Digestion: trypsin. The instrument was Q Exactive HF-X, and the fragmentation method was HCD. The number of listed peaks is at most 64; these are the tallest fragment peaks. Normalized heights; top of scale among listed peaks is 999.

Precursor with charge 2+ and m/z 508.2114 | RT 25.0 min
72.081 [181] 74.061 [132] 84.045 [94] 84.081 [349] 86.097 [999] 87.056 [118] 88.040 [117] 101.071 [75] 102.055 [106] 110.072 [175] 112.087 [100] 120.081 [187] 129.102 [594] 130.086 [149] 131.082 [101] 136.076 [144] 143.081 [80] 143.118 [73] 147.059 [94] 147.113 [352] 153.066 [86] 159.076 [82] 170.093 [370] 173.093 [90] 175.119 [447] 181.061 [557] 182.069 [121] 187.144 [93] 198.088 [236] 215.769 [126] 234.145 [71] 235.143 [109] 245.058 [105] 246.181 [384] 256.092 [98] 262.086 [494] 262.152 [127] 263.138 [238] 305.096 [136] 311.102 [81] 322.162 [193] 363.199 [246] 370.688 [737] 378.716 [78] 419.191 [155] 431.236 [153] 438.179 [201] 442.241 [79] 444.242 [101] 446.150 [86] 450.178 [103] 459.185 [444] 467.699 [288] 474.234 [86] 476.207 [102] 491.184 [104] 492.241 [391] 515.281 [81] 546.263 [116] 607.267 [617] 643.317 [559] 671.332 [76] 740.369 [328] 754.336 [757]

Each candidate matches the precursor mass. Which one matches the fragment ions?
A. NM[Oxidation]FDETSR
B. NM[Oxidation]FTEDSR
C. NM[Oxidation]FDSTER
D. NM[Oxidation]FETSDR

A, sequence NM[Oxidation]FDETSR.

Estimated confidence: 0.99
Interpreted peaks:
175.119,y1 +R
262.152,y2 +S
363.199,y3 +T
492.241,y4 +E
607.267,y5 +D
754.336,y6 +F
262.086,b2 +NM[Oxidation]
474.234,y4-H2O
198.088,b2-CH4SO
245.058,b2-NH3
87.056,a1
74.061,immonium T
84.045,immonium E-H2O
88.040,immonium D
102.055,immonium E
112.087,immonium R-NH3
120.081,immonium F